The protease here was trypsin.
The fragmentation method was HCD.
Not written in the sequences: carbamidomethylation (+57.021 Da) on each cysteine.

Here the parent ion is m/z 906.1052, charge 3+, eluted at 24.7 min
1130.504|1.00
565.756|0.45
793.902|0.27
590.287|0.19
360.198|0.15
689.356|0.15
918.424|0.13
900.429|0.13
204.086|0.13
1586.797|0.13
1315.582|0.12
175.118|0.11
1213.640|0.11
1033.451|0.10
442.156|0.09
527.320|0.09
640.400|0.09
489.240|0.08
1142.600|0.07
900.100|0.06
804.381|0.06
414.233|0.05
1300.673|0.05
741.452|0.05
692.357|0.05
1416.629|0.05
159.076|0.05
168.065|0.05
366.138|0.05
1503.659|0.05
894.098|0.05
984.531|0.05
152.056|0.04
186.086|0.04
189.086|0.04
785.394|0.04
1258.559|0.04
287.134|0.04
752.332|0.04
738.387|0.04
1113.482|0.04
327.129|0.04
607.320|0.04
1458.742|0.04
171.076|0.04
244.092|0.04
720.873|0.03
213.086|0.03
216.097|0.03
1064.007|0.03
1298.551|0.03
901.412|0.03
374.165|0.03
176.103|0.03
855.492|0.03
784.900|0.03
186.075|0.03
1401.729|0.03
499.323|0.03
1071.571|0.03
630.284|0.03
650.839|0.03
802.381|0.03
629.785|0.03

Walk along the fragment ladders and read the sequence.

Precursor m/z 906.1052, charge 3+, neutral mass 2715.294 Da.

y series, C-terminal residue first, counted from water plus a proton (19.018):
y1 175.118: +156.100 = R
y3 360.198: +185.080 = possibly A + N, or G + Q
y4 489.240: +129.042 = E
y5 590.287: +101.047 = T
y6 689.356: +99.069 = V
y7 804.381: +115.025 = D
y8 918.424: +114.043 = N
y9 1033.451: +115.027 = D
y10 1130.504: +97.053 = P
y11 1258.559: +128.055 = Q
y12 1315.582: +57.023 = G
y13 1416.629: +101.047 = T
y14 1503.659: +87.030 = S
Going from the last y ion to the whole peptide (MH+): 1212.64 = a stretch that the mass alone does not identify

b ions read from the N-terminal end; the starting point is a proton (1.007):
b? 414.233: +413.226 = a stretch that the mass alone does not identify
b? 527.320: +113.087 = L/I
b? 640.400: +113.080 = L/I
b? 741.452: +101.052 = T
b? 855.492: +114.040 = N
b? 984.531: +129.039 = E
b? 1071.571: +87.040 = S
b? 1142.600: +71.029 = A
b? 1213.640: +71.040 = A
b? 1300.673: +87.033 = S
b? 1401.729: +101.056 = T
b? 1458.742: +57.013 = G
b? 1586.797: +128.055 = Q

So far the sequence reads <413.226>LLTNESAASTGQPDNDVTE<185.080>R, with masses in place of the unread parts. Each L may be isoleucine.

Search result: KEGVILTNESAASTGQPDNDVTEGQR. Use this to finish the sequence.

KEGV weighs 413.227, for the gap of 413.226.
GQ weighs 185.080, for the gap of 185.080.
Whole peptide: calculated 2715.295 Da, measured 2715.294.

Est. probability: 0.99
Annotated peaks: int(SA) = 159.076 | int(ST-H2O) = 171.076 | y1 = 175.118 | int(GQ) = 186.086 | int(ST) = 189.086 | int(PD) = 213.086 | int(TN) = 216.097 | int(NE) = 244.092 | y5-NH3++ = 287.134 | int(PDN) = 327.129 | y3 = 360.198 | int(STGQ) = 374.165 | b4 = 414.233 | int(PDND) = 442.156 | y4 = 489.240 | a5 = 499.323 | b5 = 527.320 | y10++ = 565.756 | y5 = 590.287 | b12++ = 607.320 | y11++ = 629.785 | y11++ 13C = 630.284 | b6 = 640.400 | b13++ = 650.839 | y6 = 689.356 | b14-H2O++ = 692.357 | b15-H2O++ = 720.873 | b7 = 741.452 | y14++ = 752.332 | b16-H2O++ = 784.900 | b16-NH3++ = 785.394 | b16++ = 793.902 | y7 = 804.381 | b8 = 855.492 | p-H2O+++ = 900.100 | p-NH3+++ = 900.429 | y8 = 918.424 | b9 = 984.531 | y9 = 1033.451 | b21++ = 1064.007 | b10 = 1071.571 | y10-NH3 = 1113.482 | y10 = 1130.504 | b11 = 1142.600 | b12 = 1213.640 | y11 = 1258.559 | y12-NH3 = 1298.551 | b13 = 1300.673 | y12 = 1315.582 | b14 = 1401.729 | y13 = 1416.629 | b15 = 1458.742 | y14 = 1503.659 | b16 = 1586.797